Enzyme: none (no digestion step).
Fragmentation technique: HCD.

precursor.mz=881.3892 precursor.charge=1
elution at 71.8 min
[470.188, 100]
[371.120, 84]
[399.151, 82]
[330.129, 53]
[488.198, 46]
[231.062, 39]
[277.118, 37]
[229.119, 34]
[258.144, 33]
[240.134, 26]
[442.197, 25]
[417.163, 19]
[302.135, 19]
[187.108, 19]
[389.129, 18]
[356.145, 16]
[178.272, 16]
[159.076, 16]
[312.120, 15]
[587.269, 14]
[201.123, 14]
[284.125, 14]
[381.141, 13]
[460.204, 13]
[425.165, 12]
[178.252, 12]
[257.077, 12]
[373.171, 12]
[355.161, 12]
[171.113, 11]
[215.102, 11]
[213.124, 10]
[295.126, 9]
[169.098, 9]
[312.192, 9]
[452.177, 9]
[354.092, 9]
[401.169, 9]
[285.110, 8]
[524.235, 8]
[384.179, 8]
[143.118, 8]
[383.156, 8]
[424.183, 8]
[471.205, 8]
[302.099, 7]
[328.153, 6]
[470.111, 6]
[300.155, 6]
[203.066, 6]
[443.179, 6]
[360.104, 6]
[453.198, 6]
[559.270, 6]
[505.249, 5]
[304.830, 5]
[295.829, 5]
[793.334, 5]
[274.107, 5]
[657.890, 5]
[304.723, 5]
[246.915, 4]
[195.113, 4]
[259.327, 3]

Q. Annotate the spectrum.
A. 295.126 -> y_2 +EF; 231.062 -> b_2 +DD; 330.129 -> b_3 +V; 417.163 -> b_4 +S; 488.198 -> b_5 +A; 587.269 -> b_6 +V; 277.118 -> y_2-H2O; 399.151 -> b_4-H2O; 470.188 -> b_5-H2O; 203.066 -> a_2; 302.135 -> a_3; 460.204 -> a_5; 559.270 -> a_6; 240.134 -> internal VSA-H2O; 258.144 -> internal VSA; 300.155 -> internal AVE; 373.171 -> internal DVSA

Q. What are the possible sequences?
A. DDVSAVEF (0.98)